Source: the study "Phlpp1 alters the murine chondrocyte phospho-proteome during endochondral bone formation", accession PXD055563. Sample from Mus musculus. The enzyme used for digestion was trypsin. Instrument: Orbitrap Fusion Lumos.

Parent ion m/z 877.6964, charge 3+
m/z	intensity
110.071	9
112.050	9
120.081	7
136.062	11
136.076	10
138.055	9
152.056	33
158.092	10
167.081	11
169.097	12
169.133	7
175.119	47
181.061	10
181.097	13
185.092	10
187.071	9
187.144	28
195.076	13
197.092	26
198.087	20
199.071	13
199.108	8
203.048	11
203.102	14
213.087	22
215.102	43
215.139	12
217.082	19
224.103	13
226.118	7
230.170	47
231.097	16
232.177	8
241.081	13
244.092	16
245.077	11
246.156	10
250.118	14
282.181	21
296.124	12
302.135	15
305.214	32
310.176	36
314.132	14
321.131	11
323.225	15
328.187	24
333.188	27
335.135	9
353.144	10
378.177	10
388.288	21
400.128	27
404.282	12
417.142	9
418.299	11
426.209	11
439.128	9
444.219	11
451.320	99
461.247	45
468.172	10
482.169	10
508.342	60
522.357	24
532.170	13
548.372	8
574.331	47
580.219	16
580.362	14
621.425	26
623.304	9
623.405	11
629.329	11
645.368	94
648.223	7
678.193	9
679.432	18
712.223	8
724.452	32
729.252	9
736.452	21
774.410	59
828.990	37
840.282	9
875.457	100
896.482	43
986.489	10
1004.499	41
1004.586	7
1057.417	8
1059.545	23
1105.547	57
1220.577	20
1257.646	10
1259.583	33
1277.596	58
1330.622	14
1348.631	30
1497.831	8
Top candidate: [+42.0106]-ATLES[+79.9663]PGM[+15.9949]DDQAGDTETEALQSAR 0.99
Modifications: acetylation on the N-terminus, phosphorylation on S5 and oxidation on M8 | Matched intensity: 49% | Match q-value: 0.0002 | From protein: DNA-directed RNA polymerase I subunit RPA49 (Polr1e, Q8K202) | Measured neutral mass: 2630.067 Da
Fragment assignments: y1-NH3+ 158.092; y1+ 175.119; int TL-CO 187.144; b2-H2O+ 197.092; int DT-H2O 199.071; int TE-CO 203.102; int TE-H2O 213.087; b2+ 215.102; int TL 215.139; int DT 217.082; int TE 231.097; int DQ 244.092; y2+ 246.156; int TEA 302.135; b3-H2O+ 310.176; b3+ 328.187; y3+ 333.188; int PGM[+15.9949]D 417.142; y4-NH3+ 444.219; y4+ 461.247; int PGM[+15.9949]DD 532.170; y5+ 574.331; b6-H3PO4+ 623.304; y6+ 645.368; y7+ 774.410; y8+ 875.457; y9-H2O+ 986.489; y9+ 1004.499; b10-H3PO4+ 1057.417; y10+ 1105.547; y11+ 1220.577; y12-H2O+ 1259.583; y12+ 1277.596; y13-H2O+ 1330.622; y13+ 1348.631